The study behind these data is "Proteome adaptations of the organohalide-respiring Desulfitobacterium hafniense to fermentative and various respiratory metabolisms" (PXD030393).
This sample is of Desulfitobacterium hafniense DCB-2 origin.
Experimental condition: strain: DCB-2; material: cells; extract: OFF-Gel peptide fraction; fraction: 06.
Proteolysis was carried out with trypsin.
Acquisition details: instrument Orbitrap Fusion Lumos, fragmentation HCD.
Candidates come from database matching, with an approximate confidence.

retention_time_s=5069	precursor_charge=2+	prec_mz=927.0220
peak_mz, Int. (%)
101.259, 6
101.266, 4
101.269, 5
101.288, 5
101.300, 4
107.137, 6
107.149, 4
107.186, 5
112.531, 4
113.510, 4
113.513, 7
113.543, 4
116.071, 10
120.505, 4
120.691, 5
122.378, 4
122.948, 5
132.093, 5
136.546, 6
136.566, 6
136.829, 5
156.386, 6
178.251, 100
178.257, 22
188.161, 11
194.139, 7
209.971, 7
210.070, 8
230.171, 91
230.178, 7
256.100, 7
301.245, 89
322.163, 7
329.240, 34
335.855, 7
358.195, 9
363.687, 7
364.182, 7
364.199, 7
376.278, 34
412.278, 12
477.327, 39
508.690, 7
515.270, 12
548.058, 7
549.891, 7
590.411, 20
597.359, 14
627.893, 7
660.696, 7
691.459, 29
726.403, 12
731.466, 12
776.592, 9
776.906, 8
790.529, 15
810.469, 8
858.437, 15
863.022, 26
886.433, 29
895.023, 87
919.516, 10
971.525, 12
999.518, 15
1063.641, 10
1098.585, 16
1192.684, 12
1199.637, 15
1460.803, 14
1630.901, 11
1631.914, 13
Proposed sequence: (tmt)-VM(ox)GQEC(cam)IVTITK(tmt)
Chance of being right: 0.99
Formula: C74[13C]8H143N17[15N]2O24S2
Calculated monoisotopic mass: 1852.0204 Da
Source protein: Formate dehydrogenase (Dhaf_1509, B8FP36)
Position in protein: 718-729
Precursor neutral mass: 1852.029 Da
Cleavage: one end was not made by the enzyme
Order not shown by the fragments: M2-Q4, C6-I7
Marked peaks: cleaved tag 230.171, a1 301.245, b1 329.240, y1 376.278, b2-CH4SO 412.278, y2 477.327, y3 590.411, b4-CH4SO 597.359, y4 691.459, b5-CH4SO 726.403, y5 790.529, b6-CH4SO 886.433, p-CH4SO(2+) 895.023, b7-CH4SO 999.518, y7 1063.641, b8-CH4SO 1098.585, y8 1192.684, b9-CH4SO 1199.637, y11-CH4SO 1460.803